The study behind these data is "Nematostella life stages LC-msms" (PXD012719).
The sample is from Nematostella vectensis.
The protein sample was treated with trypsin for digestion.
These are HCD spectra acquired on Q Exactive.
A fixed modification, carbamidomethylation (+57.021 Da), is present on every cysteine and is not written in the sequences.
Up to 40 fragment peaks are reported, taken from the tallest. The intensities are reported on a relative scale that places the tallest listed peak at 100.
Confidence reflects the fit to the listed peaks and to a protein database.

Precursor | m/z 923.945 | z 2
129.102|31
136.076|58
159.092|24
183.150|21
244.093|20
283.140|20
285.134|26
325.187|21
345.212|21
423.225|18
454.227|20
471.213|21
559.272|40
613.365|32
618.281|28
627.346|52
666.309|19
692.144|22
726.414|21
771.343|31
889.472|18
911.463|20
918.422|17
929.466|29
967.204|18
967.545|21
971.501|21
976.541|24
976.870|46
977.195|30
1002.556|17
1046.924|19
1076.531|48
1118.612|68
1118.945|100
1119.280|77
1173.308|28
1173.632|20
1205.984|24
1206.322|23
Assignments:
559.272 → y5+
771.343 → y7+
918.422 → y8+
285.134 → b2+
471.213 → b3+
618.281 → b4+
929.466 → b7+
1076.531 → b8+
911.463 → b7-H2O+
325.187 → int. PLN
423.225 → int. PDPL
454.227 → int. PLNE
666.309 → int. PDPLNE
159.092 → immonium W
Interpretation: HFWFPTLFPDPLNES
ID confidence: very likely, 90%
PTMs: none
Chemical formula: C91H119N19O23
Theoretical neutral mass: 1845.8726 Da
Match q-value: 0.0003
Species: Nematostella vectensis
Observed mass: 1845.875 Da